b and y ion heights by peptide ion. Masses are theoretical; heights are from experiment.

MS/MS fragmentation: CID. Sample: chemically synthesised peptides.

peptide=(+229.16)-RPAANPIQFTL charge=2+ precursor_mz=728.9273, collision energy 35
233.150 / 2% "y2+"
370.224 / 4% "b5++"
380.218 / 1% "y3+"
386.271 / 8% "b1+"
418.751 / 13% "b6++"
475.293 / 19% "b7++"
508.277 / 2% "y4+"
539.322 / 100% "b8++"
554.361 / 1% "b3+"
612.856 / 77% "b9++"
625.398 / 4% "b4+"
663.380 / 54% "b10++"
718.413 / 5% "y6+"
739.441 / 19% "b5+"
836.494 / 1% "b6+"
949.578 / 27% "b7+"
1071.583 / 7% "y10+"
1077.637 / 20% "b8+"
1224.705 / 5% "b9+"

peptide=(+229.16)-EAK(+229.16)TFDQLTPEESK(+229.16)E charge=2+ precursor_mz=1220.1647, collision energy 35
430.250 / 2% "b2+"
505.318 / 7% "y2+"
524.772 / 2% "y7++"
592.350 / 17% "y3+"
696.400 / 2% "b8++"
702.856 / 1% "y10++"
721.393 / 11% "y4+"
746.924 / 3% "b9++"
787.508 / 14% "b3+"
795.451 / 1% "b10++"
850.436 / 3% "y5+"
859.972 / 6% "b11++"
888.555 / 7% "b4+"
947.488 / 79% "y6+"
1005.543 / 8% "y13++"
1035.624 / 4% "b5+"
1041.062 / 43% "y14++"
1048.536 / 19% "y7+"
1146.638 / 24% "b14++"
1150.651 / 100% "b6+"
1161.620 / 13% "y8+"
1278.709 / 12% "b7+"
1289.679 / 27% "y9+"
1391.793 / 17% "b8+"
1404.706 / 9% "y10+"
1492.841 / 17% "b9+"
1551.774 / 2% "y11+"
1589.894 / 1% "b10+"
1652.822 / 6% "y12+"
1718.937 / 8% "b11+"
1847.979 / 7% "b12+"

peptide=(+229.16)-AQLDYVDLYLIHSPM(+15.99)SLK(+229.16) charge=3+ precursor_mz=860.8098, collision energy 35
301.207 / 4% "b1+"
376.276 / 33% "y1+"
429.266 / 7% "b2+"
489.360 / 11% "y2+"
522.789 / 11% "y7++"
542.350 / 7% "b3+"
576.392 / 19% "y3+"
579.331 / 4% "y8++"
635.873 / 7% "y9++"
657.377 / 70% "b4+"
717.405 / 22% "y10++"
723.427 / 15% "y4+"
773.947 / 37% "y11++"
820.440 / 100% "b5+"
831.460 / 26% "y12++"
837.459 / 56% "b12++"
880.975 / 89% "b13++"
907.512 / 37% "y6+"
919.509 / 15% "b6+"
929.501 / 4% "b14++"
962.526 / 22% "y14++"
1003.019 / 4% "b15++"
1020.040 / 4% "y15++"
1034.536 / 41% "b7+"
1044.571 / 33% "y7+"
1046.535 / 15% "b16++"
1103.077 / 11% "b17++"
1140.611 / 7% "y17++"
1147.620 / 26% "b8+"
1157.655 / 15% "y8+"
1270.739 / 4% "y9+"
1310.683 / 11% "b9+"
1423.767 / 19% "b10+"
1536.851 / 22% "b11+"
1546.886 / 4% "y11+"

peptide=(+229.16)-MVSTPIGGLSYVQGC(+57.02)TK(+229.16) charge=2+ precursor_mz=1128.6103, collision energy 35
361.211 / 17% "b1+"
376.276 / 14% "y1+"
460.279 / 38% "b2+"
477.323 / 6% "y2+"
547.311 / 27% "b3+"
637.354 / 6% "y3+"
642.845 / 3% "y9++"
648.359 / 65% "b4+"
694.376 / 33% "y4+"
699.866 / 1% "y11++"
756.408 / 2% "y12++"
804.935 / 25% "y13++"
822.434 / 39% "y5+"
855.458 / 2% "y14++"
858.496 / 39% "b6+"
898.974 / 4% "y15++"
915.517 / 19% "b7+"
921.503 / 31% "y6+"
948.509 / 3% "y16++"
972.539 / 16% "b8+"
1084.566 / 37% "y7+"
1085.623 / 46% "b9+"
1171.598 / 50% "y8+"
1172.655 / 29% "b10+"
1284.682 / 10% "y9+"
1335.718 / 11% "b11+"
1341.703 / 21% "y10+"
1398.725 / 46% "y11+"
1434.786 / 14% "b12+"
1511.809 / 7% "y12+"
1562.845 / 19% "b13+"
1608.862 / 100% "y13+"
1619.866 / 2% "b14+"
1709.909 / 14% "y14+"
1779.897 / 4% "b15+"
1796.941 / 20% "y15+"
1880.945 / 6% "b16+"
1896.010 / 7% "y16+"

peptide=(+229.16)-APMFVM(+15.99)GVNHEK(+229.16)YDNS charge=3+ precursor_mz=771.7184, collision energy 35
301.207 / 40% "b1+"
529.301 / 20% "b3+"
561.275 / 40% "y7++"
618.296 / 40% "y8++"
665.336 / 60% "b10++"
676.369 / 100% "b4+"
696.341 / 20% "y10++"
729.857 / 80% "b11++"
775.437 / 40% "b5+"
855.441 / 80% "y5+"
922.473 / 20% "b6+"
979.494 / 20% "b7+"
984.484 / 80% "y6+"
1006.974 / 100% "y15++"
1047.531 / 40% "b14++"
1078.563 / 80% "b8+"
1121.542 / 40% "y7+"
1192.606 / 20% "b9+"
1235.585 / 40% "y8+"

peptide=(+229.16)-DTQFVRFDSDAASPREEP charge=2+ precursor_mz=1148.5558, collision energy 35
530.257 / 2% "y4+"
627.310 / 3% "y5+"
714.342 / 2% "y6+"
721.372 / 6% "b4+"
756.370 / 24% "b11++"
785.379 / 2% "y7+"
791.889 / 1% "b12++"
820.440 / 3% "b5+"
856.416 / 63% "y8+"
861.908 / 2% "y15++"
925.937 / 3% "y16++"
961.982 / 4% "b15++"
971.443 / 3% "y9+"
976.541 / 100% "b6+"
1026.503 / 12% "b16++"
1058.475 / 43% "y10+"
1091.024 / 43% "b17++"
1123.610 / 3% "b7+"
1238.637 / 39% "b8+"
1320.570 / 3% "y12+"
1325.669 / 2% "b9+"
1440.696 / 44% "b10+"
1511.733 / 2% "b11+"
1582.770 / 1% "b12+"
1669.802 / 2% "b13+"